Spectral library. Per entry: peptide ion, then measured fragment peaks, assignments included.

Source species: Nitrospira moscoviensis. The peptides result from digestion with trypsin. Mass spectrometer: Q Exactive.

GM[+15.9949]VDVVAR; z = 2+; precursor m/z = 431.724
(69.070 76)  (70.066 509)  (72.081 1000)[V immonium]
(72.499 85)  (72.504 131)  (74.060 137)
(84.045 73)  (84.081 322)  (86.097 662)
(91.058 223)  (98.984 409)  (101.071 103)
(102.055 61)  (104.053 300)[M immonium]  (110.071 195)
(111.117 174)  (112.087 108)[R-NH3 immonium]  (113.071 139)
(115.086 157)  (116.070 75)  (120.081 113)
(124.039 737)  (129.102 527)  (133.097 96)
(136.075 115)  (141.065 169)[b2-CH4SO]  (143.117 136)
(147.112 101)  (149.074 87)  (155.117 61)
(158.092 173)[y1-NH3]  (171.112 167)  (173.128 70)
(175.118 666)[y1]  (181.096 116)  (188.037 354)
(201.123 261)  (205.063 430)[b2]  (205.987 56)
(207.087 58)  (208.952 105)  (210.949 55)
(212.138 75)  (214.153 82)  (246.155 55)[y2]
(246.180 55)  (260.105 75)  (267.153 59)
(288.202 230)  (314.170 72)[internal-VDV]  (340.668 56)
(340.796 76)  (344.974 101)  (345.222 109)[y3]
(360.196 84)  (361.026 162)  (399.723 152)[parent-CH4SO^2]
(444.291 322)[y4]  (470.366 58)  (473.281 73)
(500.280 81)  (559.315 320)[y5]  (581.344 60)
(658.385 390)[y6]
ID confidence: very strong

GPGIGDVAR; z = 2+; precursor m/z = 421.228
(70.066 1000)[P immonium]  (72.081 98)[V immonium]  (72.457 41)
(84.045 173)  (84.081 169)  (86.097 574)[L/I immonium]
(101.071 94)  (120.080 183)  (127.086 405)[a2]
(129.065 126)  (129.102 232)  (130.086 180)
(132.080 134)  (143.117 66)  (145.096 82)
(146.092 40)  (147.112 350)  (155.081 278)[b2]
(158.092 66)[y1-NH3]  (169.133 282)  (173.091 72)
(173.128 94)  (175.118 165)[y1]  (183.148 103)
(195.076 31)  (197.127 76)  (210.024 369)
(211.118 47)  (211.144 85)  (212.102 298)[b3]
(229.128 33)[y2-NH3]  (239.113 79)  (240.096 154)
(244.127 81)  (260.196 85)  (262.139 39)
(267.148 37)  (272.123 34)[internal-GDV]  (272.170 231)
(279.180 64)  (295.143 61)  (297.191 153)[a4]
(305.181 42)  (308.158 45)  (317.217 31)
(321.683 44)  (325.185 47)[b4]  (328.156 38)
(333.175 83)  (345.222 182)[y3]  (352.197 45)
(357.248 352)  (392.718 43)[y8^2]  (412.228 57)
(467.222 188)  (472.275 78)  (496.237 33)
(508.236 51)  (517.270 315)[y5]  (564.274 33)
(585.355 39)  (630.352 62)[y6]  (645.354 104)
(687.374 154)[y7]
ID confidence: very strong

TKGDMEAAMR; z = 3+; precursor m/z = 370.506
(84.044 388)[E-H2O immonium]  (84.081 473)[K-NH3 immonium]  (86.097 416)
(91.058 709)  (101.060 158)  (102.055 403)[E immonium]
(104.053 412)[M immonium]  (110.071 132)  (111.044 209)
(112.087 74)[R-NH3 immonium]  (115.086 119)  (116.070 60)
(120.080 264)  (127.086 52)  (129.054 554)
(129.102 486)  (130.049 72)  (130.086 123)
(136.075 275)  (147.064 434)  (147.112 216)
(158.092 95)[y1-NH3]  (159.112 132)  (167.055 192)
(169.060 53)  (174.069 50)  (175.118 443)[y1]
(177.101 69)  (203.084 46)  (204.133 45)
(218.149 80)  (224.174 150)  (229.123 93)
(230.149 74)[b2]  (252.169 131)  (253.126 47)
(257.245 118)  (258.144 51)  (268.977 148)
(285.008 1000)  (289.131 132)[y2-NH3]  (299.060 94)
(303.018 203)  (306.158 218)[y2]  (310.894 56)
(312.871 50)  (319.158 53)  (324.800 53)
(338.927 74)  (345.155 72)  (349.188 86)
(355.068 782)  (356.938 56)  (361.174 81)
(373.077 55)  (377.194 355)[y3]  (384.186 46)[b4-H2O]
(402.196 168)[b4]  (405.713 52)  (446.267 85)
(448.232 334)[y4]  (559.259 86)[y5-H2O]  (577.272 104)[y5]
(662.278 45)[b6]
ID confidence: very strong

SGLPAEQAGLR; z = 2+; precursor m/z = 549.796
(84.045 67)[E-H2O immonium]  (84.081 64)  (86.097 1000)[L/I immonium]
(91.057 25)  (102.055 131)[E immonium]  (105.033 21)
(115.050 17)  (115.086 20)  (116.070 22)
(120.080 28)  (129.101 87)  (130.049 26)
(130.086 21)  (141.101 168)[internal-PA-CO]  (145.060 36)[b2]
(147.112 43)  (149.044 29)  (158.091 15)[y1-NH3]
(159.075 27)  (167.055 85)  (169.096 152)[internal-PA]
(175.118 59)[y1]  (183.148 24)[internal-LP-CO]  (186.123 22)
(187.071 39)  (211.143 24)[internal-LP]  (213.122 24)
(215.138 110)  (216.097 21)  (221.083 43)
(225.041 116)  (239.093 285)  (243.132 47)
(244.091 21)  (258.143 34)[b3]  (272.170 64)
(295.102 57)  (298.139 37)[internal-PAE]  (299.059 101)
(301.150 20)  (313.111 23)  (345.223 46)[y3]
(355.068 17)  (369.119 32)  (385.193 93)
(412.715 16)[y8-NH3^2]  (416.259 63)[y4]  (421.227 315)[y8^2]
(426.191 15)  (433.719 119)  (527.285 22)
(543.275 19)  (544.318 76)[y5]  (555.275 19)[b6]
(595.269 15)  (601.285 18)  (672.330 36)
(673.359 167)[y6]  (726.375 16)  (744.396 205)[y7]
(769.379 97)  (841.448 344)[y8]  (855.412 18)
(866.420 15)
ID confidence: very strong

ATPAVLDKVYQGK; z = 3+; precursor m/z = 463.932
(100.077 256)  (101.072 70)[Q immonium]  (102.056 91)
(110.061 120)  (110.072 473)  (112.088 76)
(120.081 220)  (123.081 118)  (127.087 96)
(129.103 1000)[y1-H2O]  (130.087 349)[y1-NH3]  (136.076 535)[Y immonium]
(141.102 273)  (143.118 232)  (145.097 303)[a2]
(147.113 267)[y1]  (157.134 519)  (169.086 119)
(169.098 381)  (170.061 75)  (171.114 138)
(173.093 179)[b2]  (175.120 309)  (183.150 122)
(185.129 149)  (185.166 81)  (187.145 132)
(204.135 133)[y2]  (211.144 91)  (215.140 99)
(217.108 129)  (223.064 148)  (226.119 73)
(239.151 86)  (243.135 127)  (251.089 75)
(253.141 121)  (256.177 75)  (265.105 226)
(268.166 210)  (275.208 68)  (276.167 260)
(356.218 126)  (359.029 230)  (360.030 545)
(361.027 396)  (369.260 154)  (430.090 120)
(431.087 123)  (462.268 71)  (482.255 96)
(495.258 160)[y4]  (496.272 83)  (558.372 82)
(594.324 74)[y5]  (628.345 75)  (630.417 95)
(640.414 71)  (713.372 114)  (743.506 214)
(824.531 78)  (826.442 128)  (837.440 76)[y7]
(950.520 68)[y8]
ID confidence: very strong